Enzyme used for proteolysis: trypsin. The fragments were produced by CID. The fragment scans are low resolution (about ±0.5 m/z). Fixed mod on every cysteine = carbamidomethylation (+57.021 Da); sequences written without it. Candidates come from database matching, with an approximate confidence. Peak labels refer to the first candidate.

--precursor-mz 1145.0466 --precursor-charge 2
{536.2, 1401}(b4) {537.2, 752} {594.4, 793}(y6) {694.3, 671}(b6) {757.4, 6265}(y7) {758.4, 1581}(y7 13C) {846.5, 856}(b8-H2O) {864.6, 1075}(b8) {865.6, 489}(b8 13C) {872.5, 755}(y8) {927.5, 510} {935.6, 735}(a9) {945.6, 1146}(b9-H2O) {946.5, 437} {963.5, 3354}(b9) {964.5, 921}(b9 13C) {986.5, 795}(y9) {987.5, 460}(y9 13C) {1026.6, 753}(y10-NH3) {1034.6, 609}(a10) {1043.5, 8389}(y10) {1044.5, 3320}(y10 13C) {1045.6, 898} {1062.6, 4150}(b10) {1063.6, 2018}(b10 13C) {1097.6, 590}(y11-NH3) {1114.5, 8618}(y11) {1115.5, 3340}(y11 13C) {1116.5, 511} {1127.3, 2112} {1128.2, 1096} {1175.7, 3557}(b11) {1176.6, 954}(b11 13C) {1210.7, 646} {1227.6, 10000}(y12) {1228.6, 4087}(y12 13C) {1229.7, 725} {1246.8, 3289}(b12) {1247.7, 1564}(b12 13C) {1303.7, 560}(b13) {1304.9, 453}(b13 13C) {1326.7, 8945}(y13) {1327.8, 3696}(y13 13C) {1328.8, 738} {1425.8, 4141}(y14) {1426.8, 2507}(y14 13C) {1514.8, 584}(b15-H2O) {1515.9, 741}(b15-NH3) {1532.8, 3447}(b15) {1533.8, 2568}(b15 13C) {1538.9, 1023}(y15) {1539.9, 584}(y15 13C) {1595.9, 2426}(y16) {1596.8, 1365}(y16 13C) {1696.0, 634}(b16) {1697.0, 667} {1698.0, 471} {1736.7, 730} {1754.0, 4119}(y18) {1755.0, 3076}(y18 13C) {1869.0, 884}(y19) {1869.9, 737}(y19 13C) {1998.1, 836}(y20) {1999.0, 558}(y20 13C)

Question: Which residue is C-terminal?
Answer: R, arginine.

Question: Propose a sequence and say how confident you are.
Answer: YKEDGTGLVVLAGNDYGMGSSR (0.99)